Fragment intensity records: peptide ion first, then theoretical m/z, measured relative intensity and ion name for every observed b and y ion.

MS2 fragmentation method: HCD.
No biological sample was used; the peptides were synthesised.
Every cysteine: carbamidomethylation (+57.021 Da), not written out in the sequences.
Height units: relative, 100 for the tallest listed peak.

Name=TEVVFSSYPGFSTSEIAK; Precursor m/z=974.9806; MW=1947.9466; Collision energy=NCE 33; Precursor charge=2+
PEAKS
147.113	3 y1+,
218.150	5 y2+,
231.098	75 b2+,
330.166	71 b3+,
331.234	3 y3+,
429.234	18 b4+,
460.277	2 y4+,
518.769	2 y10++,
547.309	7 y5+,
576.303	4 b5+,
600.301	1 y11++,
648.356	7 y6+,
663.335	1 b6+,
735.388	11 y7+,
750.367	1 b7+,
882.457	5 y8+,
939.478	7 y9+,
1036.531	100 y10+,
1199.594	15 y11+,
1286.626	13 y12+,
1373.658	18 y13+,
1520.727	13 y14+,
1619.795	2 y15+
//

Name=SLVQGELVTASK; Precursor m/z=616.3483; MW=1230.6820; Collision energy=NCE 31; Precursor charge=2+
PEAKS
147.113	3 y1+,
201.123	100 b2+,
234.145	9 y2+,
300.192	19 b3+,
305.182	10 y3+,
309.695	1 y6++,
406.230	36 y4+,
428.250	1 b4+,
466.756	7 y9++,
485.272	1 b5+,
505.298	14 y5+,
516.290	8 y10++,
572.832	1 y11++,
614.314	1 b6+,
618.382	13 y6+,
727.398	1 b7+,
747.425	7 y7+,
804.446	75 y8+,
826.467	1 b8+,
932.505	40 y9+,
1031.573	22 y10+
//

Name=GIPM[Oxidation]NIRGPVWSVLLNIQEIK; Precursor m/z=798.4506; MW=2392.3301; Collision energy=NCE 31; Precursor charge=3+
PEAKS
147.113	10 y1+,
171.113	6 b2+,
260.197	7 y2+,
389.239	5 y3+,
517.298	10 y4+,
619.329	6 b11++,
630.382	7 y5+,
712.379	9 b13++,
744.425	34 y6+,
798.461	100 y14++,
857.509	41 y7+,
876.512	5 y15++,
970.593	33 y8+,
990.075	9 y17++,
1051.572	8 b10+,
1063.593	7 y18++,
1069.662	11 y9+,
1112.120	28 y19++,
1156.694	15 y10+,
1342.773	4 y11+
//

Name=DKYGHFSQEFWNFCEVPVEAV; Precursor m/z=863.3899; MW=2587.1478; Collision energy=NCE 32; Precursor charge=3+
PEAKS
118.086	97 y1+,
189.123	100 y2+,
244.129	6 b2+,
318.166	16 y3+,
407.193	4 b3+,
514.287	41 y5+,
546.741	7 b9++,
601.273	14 b5+,
620.275	14 b10++,
713.315	15 b11++,
748.341	15 b6+,
770.336	44 b12++,
835.373	17 b7+,
843.870	35 b13++,
923.886	21 b14++,
963.432	8 b8+,
988.407	54 b15++,
1037.941	46 b16++,
1086.468	7 b17++,
1092.474	12 b9+,
1200.523	4 b19++,
1239.543	11 b10+,
1425.622	6 b11+
//